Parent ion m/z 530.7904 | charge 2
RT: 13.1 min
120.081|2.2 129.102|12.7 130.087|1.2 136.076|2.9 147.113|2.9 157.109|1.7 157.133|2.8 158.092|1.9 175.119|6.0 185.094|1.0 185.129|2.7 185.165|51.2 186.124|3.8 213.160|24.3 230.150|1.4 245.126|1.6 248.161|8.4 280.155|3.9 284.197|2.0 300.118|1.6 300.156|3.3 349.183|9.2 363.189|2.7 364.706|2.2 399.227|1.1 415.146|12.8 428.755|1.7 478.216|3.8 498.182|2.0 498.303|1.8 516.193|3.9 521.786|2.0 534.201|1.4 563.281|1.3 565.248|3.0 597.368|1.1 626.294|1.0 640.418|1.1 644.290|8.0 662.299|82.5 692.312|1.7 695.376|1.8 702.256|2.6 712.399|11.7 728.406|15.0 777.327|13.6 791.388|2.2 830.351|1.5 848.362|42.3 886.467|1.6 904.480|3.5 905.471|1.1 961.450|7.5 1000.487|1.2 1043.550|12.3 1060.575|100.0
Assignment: RLVEVDSSR (confidence 90%)
Bonds covered: 7 of 8
Protein: Lamin-B2 (LMNB2, Q03252)
Ions assigned:
y1 175.119
y3 349.183
y5 563.281
y6 692.312
y7 791.388
y8 904.480
b4 498.303
b5 597.368
b6 712.399
b8 886.467
y1-H2O 157.109
y1-NH3 158.092
y2-NH3 245.126
b6-NH3 695.376
p-H2O++ 521.786
p 1060.575
Likely co-fragmented peptide: VLADPSDDTK (2+), giving y1 147.113, b2 213.160, y2 248.161, b3 284.197, y3 363.189, b4 399.227, y4 478.216, y5 565.248, y6 662.299, y7 777.327, y8 848.362, y9 961.450

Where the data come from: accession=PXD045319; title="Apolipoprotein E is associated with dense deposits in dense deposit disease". Derived from Homo sapiens. Experimental condition: material: laser-microdissected glomeruli (FFPE kidney biopsy). Digested with trypsin.